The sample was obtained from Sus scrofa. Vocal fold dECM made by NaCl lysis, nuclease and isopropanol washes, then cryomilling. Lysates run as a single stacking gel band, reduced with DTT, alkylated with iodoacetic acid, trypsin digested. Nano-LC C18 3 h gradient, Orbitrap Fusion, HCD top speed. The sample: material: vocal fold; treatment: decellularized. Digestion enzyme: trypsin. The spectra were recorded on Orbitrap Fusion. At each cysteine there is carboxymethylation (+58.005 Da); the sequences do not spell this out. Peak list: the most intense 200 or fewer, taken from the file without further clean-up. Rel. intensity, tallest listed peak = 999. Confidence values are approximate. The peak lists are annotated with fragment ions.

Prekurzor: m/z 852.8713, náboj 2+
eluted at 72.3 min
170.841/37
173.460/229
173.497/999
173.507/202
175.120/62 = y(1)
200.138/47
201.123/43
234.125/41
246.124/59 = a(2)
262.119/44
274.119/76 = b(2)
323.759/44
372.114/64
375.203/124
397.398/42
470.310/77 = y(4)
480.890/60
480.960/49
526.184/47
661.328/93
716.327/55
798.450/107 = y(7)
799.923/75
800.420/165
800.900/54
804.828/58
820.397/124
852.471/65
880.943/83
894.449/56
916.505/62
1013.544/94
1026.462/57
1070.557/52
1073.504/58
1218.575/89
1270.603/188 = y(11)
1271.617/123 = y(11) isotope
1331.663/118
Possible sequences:
* SWCPDCVQAEPVVR (good, 90%)
Modifications: only the fixed ones | Chemical formula: C72H109N19O25S2 | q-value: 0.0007 | Stretches of unproven order: S1-W2, P4-V7, Q8-E10, P11-V13